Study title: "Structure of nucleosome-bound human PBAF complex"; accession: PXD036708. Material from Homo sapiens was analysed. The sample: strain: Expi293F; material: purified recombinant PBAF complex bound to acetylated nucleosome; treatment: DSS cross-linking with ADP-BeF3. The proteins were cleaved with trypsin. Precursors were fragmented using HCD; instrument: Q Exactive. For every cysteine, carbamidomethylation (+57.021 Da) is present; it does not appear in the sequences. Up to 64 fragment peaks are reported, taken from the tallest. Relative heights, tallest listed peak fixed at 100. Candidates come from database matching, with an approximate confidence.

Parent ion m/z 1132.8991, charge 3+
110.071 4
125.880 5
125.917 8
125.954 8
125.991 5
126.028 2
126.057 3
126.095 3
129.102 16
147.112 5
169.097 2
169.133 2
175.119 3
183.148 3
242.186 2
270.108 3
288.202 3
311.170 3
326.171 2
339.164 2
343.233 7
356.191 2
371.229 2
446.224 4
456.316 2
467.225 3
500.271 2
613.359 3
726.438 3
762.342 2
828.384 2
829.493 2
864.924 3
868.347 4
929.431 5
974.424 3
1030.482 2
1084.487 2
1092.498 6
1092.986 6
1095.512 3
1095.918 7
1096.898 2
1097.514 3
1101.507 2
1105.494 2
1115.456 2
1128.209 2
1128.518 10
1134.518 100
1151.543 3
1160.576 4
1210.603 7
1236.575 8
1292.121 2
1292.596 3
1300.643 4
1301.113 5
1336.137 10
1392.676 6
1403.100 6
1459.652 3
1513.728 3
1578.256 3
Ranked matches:
- IKEELIAQGLLESEDRPAEDSEDEVLAELR | 0.90
Elemental formula: C144H238N38O56
Error: -5.6 ppm
Bond coverage: 14 of 29
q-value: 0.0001
Protein's organism: Homo sapiens
Residues whose order the peaks leave open: I1-K2, G9-L10, L11-E12, S13-D15, R16-D20, S21-D23, E24-E28
Marked peaks: 1336.14 y24^2+; 1236.58 y22^2+; 343.23 a3; 1392.68 y25^2+; 1300.64 y23^2+; 1160.58 y10; 864.92 y15^2+; 613.36 b5; 175.12 y1; 1578.26 y28^2+; 288.20 y2; 726.44 b6; 1513.73 y27^2+; 1151.54 y20^2+; 242.19 b2; 500.27 b4; 829.49 y7; 1030.48 y18^2+; 1292.12 y23-17^2+; 371.23 b3